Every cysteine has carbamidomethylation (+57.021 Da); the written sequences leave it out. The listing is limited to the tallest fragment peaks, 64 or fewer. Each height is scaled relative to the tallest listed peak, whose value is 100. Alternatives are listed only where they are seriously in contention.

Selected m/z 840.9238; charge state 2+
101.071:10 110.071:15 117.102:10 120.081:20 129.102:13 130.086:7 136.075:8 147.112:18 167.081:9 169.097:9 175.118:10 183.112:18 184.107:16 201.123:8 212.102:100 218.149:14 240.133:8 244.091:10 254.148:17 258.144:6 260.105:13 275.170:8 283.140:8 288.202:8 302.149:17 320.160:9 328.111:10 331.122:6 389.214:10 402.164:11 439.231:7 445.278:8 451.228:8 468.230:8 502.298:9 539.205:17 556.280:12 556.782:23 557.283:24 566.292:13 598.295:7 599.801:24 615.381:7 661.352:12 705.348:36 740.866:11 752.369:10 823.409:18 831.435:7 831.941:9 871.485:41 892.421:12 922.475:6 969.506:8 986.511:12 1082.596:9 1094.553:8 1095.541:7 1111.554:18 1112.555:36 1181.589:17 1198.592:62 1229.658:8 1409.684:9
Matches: {"LSAPNPDDPLSENIAK": 0.99}
Modified residues: none
Theoretical neutral mass: 1679.8366 Da
Precursor mass error: -2.1 ppm
Matched intensity: 37%
Cleavages seen: 9 of 15
Specificity: one end was not made by the enzyme
Order taken from the database: L1-S2, P4-N5, P6-D7, P9-L10, S11-E12, N13-I14
Peak annotations:
m/z 1198.592: y11
m/z 871.485: y8
m/z 705.348: y13²⁺
m/z 599.801: y11²⁺
m/z 183.112: b2-H2O
m/z 147.112: y1
m/z 254.148: b3-H2O
m/z 539.205: internal-PNPDD
m/z 218.149: y2
m/z 129.102: y1-H2O
m/z 986.511: y9
m/z 661.352: y6
m/z 740.866: y14²⁺
m/z 328.111: internal-PDD
m/z 1409.684: y13
m/z 283.140: internal-APN
m/z 445.278: y4
m/z 201.123: b2
m/z 130.086: y1-NH3
m/z 331.122: internal-SEN

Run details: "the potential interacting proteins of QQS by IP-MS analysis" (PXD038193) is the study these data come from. Species: Arabidopsis thaliana. The sample: material: anthers; time: flower stage 12-15; genotype: QQS overexpression (35S:QQS-Flag); extract: anti-FLAG immunoprecipitation. Cleavage enzyme: trypsin. Peptides were fragmented with HCD and the spectra were recorded on LTQ.